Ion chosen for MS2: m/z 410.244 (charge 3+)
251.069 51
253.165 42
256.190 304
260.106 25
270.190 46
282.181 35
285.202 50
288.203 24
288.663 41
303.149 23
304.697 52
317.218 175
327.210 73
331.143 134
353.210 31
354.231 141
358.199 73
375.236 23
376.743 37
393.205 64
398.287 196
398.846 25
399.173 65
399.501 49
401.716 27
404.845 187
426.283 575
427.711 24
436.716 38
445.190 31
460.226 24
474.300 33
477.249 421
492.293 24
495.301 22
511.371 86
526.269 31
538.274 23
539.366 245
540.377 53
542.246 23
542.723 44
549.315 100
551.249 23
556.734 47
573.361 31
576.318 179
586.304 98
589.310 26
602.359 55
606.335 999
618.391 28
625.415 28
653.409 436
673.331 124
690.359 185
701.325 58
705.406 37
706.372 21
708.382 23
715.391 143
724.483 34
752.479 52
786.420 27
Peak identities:
* 317.22 = y3 +AVK
* 477.25 = y4 +C[Carbamidomethyl]
* 576.32 = y5 +V
* 288.66 = y5(2+)
* 690.36 = y6 +N
* 270.19 = b2 +IR
* 327.21 = b3 +G
* 426.28 = b4 +V
* 539.37 = b5 +L
* 653.41 = b6 +N
* 752.48 = b7 +V
* 376.74 = b7(2+)
* 460.23 = y4-NH3
* 673.33 = y6-NH3
* 786.42 = y7-NH3
* 253.17 = b2-NH3
* 398.29 = a4
* 511.37 = a5
* 625.42 = a6
* 724.48 = a7
* 260.11 = internal VC[Carbamidomethyl]
* 331.14 = internal VC[Carbamidomethyl]A
* 445.19 = internal NVC[Carbamidomethyl]A
Match: IRGVLNVC[Carbamidomethyl]AVK, 99%
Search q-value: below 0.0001
Observed mass: 1227.710 Da

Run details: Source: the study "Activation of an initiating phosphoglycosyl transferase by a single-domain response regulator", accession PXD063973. Species sampled: Myxococcus xanthus DK 1622. Conditions of this sample: strain: DK1622 background; material: cells. Digestion protease: trypsin. How were the spectra acquired? On Orbitrap Exploris 480, using HCD.